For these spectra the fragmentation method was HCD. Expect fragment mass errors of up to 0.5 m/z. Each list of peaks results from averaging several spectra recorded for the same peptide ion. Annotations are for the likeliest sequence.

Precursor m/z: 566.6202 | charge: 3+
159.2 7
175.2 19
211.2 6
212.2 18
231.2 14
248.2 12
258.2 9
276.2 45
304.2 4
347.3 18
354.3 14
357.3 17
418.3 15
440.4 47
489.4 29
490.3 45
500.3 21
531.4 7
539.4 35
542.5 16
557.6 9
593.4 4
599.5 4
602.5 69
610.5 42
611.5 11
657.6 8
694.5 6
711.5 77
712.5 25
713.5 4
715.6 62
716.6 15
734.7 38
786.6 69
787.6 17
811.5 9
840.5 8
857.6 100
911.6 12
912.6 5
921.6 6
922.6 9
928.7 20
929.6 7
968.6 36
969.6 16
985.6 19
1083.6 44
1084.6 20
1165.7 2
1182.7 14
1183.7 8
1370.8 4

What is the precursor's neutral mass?
Result 1696.839 Da; calc: (m/z − 1.00728) × 3.

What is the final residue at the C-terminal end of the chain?
Arginine, i.e. R.

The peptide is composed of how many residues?
Residue count: 16.

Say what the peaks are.
m/z 175.2: y1
m/z 440.4: y3
m/z 539.4: y4
m/z 610.5: y5
m/z 711.5: y6
m/z 911.6: y8
m/z 968.6: y9
m/z 1083.6: y10
m/z 542.5: y10^2
m/z 1182.7: y11
m/z 657.6: y12^2
m/z 1370.8: y13
m/z 734.7: y14^2
m/z 490.3: y14^3
m/z 231.2: b2
m/z 593.4: y5-NH3
m/z 694.5: y6-NH3
m/z 1165.7: y11-NH3
m/z 357.3: a4
m/z 611.5: y5 isotope
m/z 712.5: y6 isotope
m/z 912.6: y8 isotope
m/z 1084.6: y10 isotope
m/z 1183.7: y11 isotope

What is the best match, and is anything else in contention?
MVPGMVDGTVTAVHQR (0.99)

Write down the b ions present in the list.
b2.

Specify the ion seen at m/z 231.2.
The peak at m/z 231.2 belongs to b2, i.e. the first 2 residues (MV), charge 1+.